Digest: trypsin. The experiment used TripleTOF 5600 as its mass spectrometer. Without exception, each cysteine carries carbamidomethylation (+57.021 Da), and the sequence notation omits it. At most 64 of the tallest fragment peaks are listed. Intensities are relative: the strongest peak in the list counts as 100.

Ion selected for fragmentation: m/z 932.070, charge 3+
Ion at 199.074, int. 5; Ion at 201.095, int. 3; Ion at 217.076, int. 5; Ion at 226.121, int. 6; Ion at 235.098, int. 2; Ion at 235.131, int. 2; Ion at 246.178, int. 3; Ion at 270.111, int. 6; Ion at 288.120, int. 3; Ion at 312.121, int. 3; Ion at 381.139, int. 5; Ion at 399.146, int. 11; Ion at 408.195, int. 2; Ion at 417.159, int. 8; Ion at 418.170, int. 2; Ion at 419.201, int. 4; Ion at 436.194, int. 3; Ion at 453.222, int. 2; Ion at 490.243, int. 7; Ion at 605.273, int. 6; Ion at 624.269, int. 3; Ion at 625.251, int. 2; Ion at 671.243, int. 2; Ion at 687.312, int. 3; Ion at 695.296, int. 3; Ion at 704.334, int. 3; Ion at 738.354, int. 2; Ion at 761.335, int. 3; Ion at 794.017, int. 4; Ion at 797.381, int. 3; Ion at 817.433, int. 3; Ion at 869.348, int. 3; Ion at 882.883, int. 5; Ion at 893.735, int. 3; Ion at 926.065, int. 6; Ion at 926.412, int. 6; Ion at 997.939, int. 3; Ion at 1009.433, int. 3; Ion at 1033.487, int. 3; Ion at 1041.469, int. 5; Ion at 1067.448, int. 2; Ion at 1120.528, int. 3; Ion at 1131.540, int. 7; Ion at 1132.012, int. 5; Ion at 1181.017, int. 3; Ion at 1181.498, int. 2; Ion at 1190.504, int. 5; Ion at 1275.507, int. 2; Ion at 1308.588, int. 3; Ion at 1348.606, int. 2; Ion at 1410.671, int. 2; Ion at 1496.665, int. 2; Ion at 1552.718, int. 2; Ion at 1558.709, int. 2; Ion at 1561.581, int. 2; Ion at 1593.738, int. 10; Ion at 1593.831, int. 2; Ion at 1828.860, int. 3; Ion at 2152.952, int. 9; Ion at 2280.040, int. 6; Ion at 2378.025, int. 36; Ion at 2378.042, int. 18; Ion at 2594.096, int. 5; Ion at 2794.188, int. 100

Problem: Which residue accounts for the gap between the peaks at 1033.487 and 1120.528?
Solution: Gap 87.041: serine (S), residue mass 87.032.

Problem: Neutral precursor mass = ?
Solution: Result 2793.188 Da; calc: (m/z − 1.00728) × 3.

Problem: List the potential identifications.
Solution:
* EASEPQASS[Phospho]PHPSTSTSTDLVDEDVK (0.95)
* EASEPQAS[Phospho]SPHPSTSTSTDLVDEDVK (0.05)

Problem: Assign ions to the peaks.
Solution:
246.178	y2+
490.243	y4+
605.273	y5+
704.334	y6+
817.433	y7+
1033.487	y9+
1120.528	y10+
1308.588	y12+
1496.665	y14+
1593.738	y15+
797.381	y15++
997.939	y18++
1041.469	y19++
2152.952	y20+
2378.042	y22+
2594.096	y24+
288.120	b3+
417.159	b4+
687.312	y6-NH3+
1132.012	y21-H2O++
2280.040	y22-H3PO4+
1181.017	y22-NH3++
270.111	b3-H2O+
399.146	b4-H2O+
624.269	b6-H2O+
625.251	b6-NH3+
695.296	b7-H2O+
869.348	b9-H3PO4+
882.883	b18-H3PO4++
926.065	parent-H2O+++
926.412	parent-NH3+++
2794.188	parent+
419.201	int PHPS

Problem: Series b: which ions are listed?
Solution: b3 and b4.